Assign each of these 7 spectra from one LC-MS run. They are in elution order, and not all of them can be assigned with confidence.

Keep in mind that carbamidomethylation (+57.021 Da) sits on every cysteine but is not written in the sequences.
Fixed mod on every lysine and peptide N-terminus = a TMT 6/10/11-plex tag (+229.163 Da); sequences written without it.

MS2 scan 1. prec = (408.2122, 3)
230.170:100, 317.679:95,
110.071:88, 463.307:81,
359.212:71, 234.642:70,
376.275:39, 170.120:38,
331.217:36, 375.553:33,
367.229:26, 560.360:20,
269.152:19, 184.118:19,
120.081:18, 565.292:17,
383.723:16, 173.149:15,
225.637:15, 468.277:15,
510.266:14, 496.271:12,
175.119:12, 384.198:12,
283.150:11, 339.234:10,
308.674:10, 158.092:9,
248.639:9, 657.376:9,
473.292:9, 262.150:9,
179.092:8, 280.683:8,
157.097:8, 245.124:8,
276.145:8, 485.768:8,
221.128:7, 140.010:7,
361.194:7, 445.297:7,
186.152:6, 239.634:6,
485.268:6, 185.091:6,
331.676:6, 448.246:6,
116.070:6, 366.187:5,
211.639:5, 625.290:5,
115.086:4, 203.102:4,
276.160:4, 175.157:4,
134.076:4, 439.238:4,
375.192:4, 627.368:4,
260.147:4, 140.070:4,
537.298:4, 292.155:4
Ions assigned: -
Proposed peptides: none found

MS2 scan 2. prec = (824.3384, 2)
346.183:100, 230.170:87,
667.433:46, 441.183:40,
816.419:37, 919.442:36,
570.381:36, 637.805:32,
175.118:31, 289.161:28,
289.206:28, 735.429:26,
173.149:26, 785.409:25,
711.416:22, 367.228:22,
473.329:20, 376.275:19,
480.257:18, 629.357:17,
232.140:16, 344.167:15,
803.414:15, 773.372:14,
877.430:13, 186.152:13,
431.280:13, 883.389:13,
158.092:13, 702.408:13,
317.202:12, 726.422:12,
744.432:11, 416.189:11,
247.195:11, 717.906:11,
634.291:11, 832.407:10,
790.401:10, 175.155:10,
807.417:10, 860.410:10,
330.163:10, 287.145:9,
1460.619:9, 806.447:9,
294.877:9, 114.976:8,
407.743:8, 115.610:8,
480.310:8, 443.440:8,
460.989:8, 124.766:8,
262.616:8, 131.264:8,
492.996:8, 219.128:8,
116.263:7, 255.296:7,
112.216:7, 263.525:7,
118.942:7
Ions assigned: -
Proposed peptides: none found

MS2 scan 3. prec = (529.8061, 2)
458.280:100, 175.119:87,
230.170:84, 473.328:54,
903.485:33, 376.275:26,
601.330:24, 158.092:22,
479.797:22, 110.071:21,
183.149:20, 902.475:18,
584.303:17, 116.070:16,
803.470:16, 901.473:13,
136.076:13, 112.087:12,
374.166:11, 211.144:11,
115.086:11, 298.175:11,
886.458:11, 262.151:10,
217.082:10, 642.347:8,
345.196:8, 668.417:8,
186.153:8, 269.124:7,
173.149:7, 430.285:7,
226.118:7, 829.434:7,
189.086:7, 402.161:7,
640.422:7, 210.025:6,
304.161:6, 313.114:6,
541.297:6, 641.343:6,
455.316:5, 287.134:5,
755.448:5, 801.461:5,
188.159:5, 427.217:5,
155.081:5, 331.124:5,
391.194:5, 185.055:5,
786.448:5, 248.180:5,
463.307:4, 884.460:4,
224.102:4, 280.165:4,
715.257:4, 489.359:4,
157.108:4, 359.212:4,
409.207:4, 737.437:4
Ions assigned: -
Proposed peptides: not identified

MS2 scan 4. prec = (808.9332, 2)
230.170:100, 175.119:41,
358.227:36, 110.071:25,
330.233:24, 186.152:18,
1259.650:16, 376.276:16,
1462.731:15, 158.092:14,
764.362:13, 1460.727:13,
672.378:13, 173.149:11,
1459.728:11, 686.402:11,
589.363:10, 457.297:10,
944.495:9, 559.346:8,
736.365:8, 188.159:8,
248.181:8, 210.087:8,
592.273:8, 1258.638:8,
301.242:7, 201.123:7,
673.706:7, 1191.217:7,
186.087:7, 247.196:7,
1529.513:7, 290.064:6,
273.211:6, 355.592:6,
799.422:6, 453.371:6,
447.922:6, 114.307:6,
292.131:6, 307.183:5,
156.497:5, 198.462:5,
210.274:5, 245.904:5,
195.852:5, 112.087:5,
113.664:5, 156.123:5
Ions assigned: -
Proposed peptides: no confident match

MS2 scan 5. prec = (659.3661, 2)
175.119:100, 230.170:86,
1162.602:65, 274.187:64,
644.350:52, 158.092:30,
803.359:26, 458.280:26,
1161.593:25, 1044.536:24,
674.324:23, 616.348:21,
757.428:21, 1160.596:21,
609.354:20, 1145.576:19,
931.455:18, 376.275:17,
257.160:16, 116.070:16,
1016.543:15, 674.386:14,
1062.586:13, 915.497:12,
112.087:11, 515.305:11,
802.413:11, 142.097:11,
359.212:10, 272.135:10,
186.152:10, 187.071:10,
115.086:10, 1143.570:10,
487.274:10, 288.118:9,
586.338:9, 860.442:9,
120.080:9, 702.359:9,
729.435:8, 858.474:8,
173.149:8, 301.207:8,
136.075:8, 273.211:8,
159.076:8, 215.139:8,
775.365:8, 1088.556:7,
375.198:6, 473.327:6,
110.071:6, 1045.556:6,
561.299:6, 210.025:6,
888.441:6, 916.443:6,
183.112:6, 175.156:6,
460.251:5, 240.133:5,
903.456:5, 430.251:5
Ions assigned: y1 at 175.12, y2 at 274.19, b1 at 359.21, b2 at 487.27, b3 at 586.34, b5 at 802.41, b6 at 931.46, b7 at 1044.54, y1-NH3 at 158.09, y2-NH3 at 257.16, a6 at 903.46, a7 at 1016.54, Imm-R-NH3 at 112.09, cleaved tag at 230.17
Proposed peptides:
#1 EQVSEELVR | 85%
Modifications: only the fixed ones
Calculated mass: 1316.7139 Da
Explained intensity: 39%
Stretches of unproven order: S4-E5

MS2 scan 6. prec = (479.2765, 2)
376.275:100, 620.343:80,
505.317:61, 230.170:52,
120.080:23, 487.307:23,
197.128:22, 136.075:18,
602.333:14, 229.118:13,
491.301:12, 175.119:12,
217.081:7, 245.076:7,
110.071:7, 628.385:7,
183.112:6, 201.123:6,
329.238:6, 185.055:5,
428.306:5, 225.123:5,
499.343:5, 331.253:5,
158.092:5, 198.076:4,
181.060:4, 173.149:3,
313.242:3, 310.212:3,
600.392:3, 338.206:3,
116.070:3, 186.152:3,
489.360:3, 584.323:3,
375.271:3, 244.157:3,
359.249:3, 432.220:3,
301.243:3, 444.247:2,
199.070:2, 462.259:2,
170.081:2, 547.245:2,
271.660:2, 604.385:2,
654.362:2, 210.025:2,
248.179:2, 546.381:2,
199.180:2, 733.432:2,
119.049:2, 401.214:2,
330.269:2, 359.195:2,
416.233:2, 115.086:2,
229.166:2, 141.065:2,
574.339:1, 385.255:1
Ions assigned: -
Proposed peptides: no reliable match

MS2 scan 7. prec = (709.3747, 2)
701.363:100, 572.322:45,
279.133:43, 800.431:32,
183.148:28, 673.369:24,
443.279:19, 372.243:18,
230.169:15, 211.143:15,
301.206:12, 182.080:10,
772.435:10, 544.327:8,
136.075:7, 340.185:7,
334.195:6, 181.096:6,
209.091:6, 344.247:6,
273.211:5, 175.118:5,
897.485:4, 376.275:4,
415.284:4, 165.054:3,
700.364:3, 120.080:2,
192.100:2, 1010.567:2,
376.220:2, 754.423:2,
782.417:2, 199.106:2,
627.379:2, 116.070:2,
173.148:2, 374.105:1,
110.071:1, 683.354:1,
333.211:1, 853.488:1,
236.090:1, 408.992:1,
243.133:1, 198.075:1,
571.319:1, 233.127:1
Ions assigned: -
Proposed peptides: no confident match

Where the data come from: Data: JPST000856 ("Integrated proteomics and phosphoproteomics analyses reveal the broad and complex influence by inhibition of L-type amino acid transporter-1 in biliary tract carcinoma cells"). Species sampled: Homo sapiens. Experimental condition: strain: KKU-055; material: biliary tract cancer cells; extract: whole proteome. Cleavage enzyme: trypsin. The measurements were made on Q Exactive.